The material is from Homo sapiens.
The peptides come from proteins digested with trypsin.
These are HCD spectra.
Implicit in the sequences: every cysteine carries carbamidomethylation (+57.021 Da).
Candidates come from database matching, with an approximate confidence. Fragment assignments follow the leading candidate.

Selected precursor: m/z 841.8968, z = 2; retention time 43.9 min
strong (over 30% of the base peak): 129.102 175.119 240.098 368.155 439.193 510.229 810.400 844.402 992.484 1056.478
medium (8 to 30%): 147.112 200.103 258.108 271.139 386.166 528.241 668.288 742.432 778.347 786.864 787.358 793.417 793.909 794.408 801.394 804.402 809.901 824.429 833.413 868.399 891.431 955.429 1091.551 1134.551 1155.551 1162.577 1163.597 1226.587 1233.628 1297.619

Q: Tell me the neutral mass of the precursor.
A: In daltons, 1681.779, from (m/z − 1.00728) × 2.

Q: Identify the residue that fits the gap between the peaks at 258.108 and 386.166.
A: Gap 128.058: glutamine (Q), residue mass 128.059.

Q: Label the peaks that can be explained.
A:
m/z 175.119: y1 +R
m/z 668.288: y5
m/z 868.399: y7 +SI
m/z 955.429: y8 +S
m/z 1056.478: y9 +T
m/z 1155.551: y10 +V
m/z 1226.587: y11 +A
m/z 1297.619: y12 +A
m/z 258.108: b2 +EQ
m/z 386.166: b3 +Q
m/z 528.241: b5 +AA
m/z 804.402: y7-CH4SO
m/z 891.431: y8-CH4SO
m/z 992.484: y9-CH4SO
m/z 1091.551: y10-CH4SO
m/z 1233.628: y12-CH4SO
m/z 240.098: b2-H2O
m/z 368.155: b3-H2O
m/z 439.193: b4-H2O
m/z 510.229: b5-H2O
m/z 200.103: internal QA
m/z 271.139: internal QAA

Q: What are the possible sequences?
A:
- EQQAAVTSSIM(+15.99)QAM(+15.99)R (0.99)

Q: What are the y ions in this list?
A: y1, y5, y7, y8, y9, y10, y11 and y12.